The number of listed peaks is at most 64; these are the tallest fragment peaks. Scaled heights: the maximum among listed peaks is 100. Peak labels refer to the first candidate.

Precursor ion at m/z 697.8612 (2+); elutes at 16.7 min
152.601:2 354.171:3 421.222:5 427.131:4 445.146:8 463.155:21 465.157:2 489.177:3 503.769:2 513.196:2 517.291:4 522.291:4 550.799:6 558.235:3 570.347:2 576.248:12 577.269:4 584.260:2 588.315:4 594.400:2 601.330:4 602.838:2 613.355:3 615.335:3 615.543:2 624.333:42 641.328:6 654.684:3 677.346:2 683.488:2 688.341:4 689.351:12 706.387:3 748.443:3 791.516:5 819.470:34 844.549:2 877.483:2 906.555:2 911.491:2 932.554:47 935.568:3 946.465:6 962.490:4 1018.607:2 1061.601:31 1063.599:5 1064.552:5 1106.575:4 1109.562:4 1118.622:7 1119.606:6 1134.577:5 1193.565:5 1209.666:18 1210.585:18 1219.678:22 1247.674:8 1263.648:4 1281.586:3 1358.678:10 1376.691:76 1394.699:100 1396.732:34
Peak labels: [(576.248, "y5"), (1109.562, "y9"), (1210.585, "y10 +T"), (641.328, "y11^2 +A"), (706.387, "b6"), (819.470, "b7 +L"), (932.554, "b8 +L"), (1061.601, "b9 +E"), (1118.622, "b10 +G"), (1247.674, "b11 +E"), (624.333, "b11^2"), (558.235, "y5-H2O"), (1193.565, "y10-NH3"), (588.315, "b5-NH3"), (522.291, "b9-H2O^2"), (550.799, "b10-H2O^2"), (615.335, "b11-H2O^2"), (689.351, "p-NH3^2"), (421.222, "int TYR")]
Potential peptides: {"IATYRTLLEGEE": 0.99}
Molecular formula: C61H99N15O22 | Matched intensity: 38% | Cleavages seen: 9 of 11 | Source protein: Keratin, type II cytoskeletal 1 (KRT1, P04264) | Organism: Homo sapiens

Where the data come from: The biological source of the sample is Caenorhabditis elegans. The study tests whether the C. elegans METTL13 ortholog METL-13 methylates elongation factor EEF-1A at the N-terminal G2 and at K55, as the human enzyme does. EEF-1A was enriched from wild-type and metl-13(tm6870) mutant worm extracts, and its methylation was measured by LC-MS/MS. The enzyme used for digestion was Glu-C.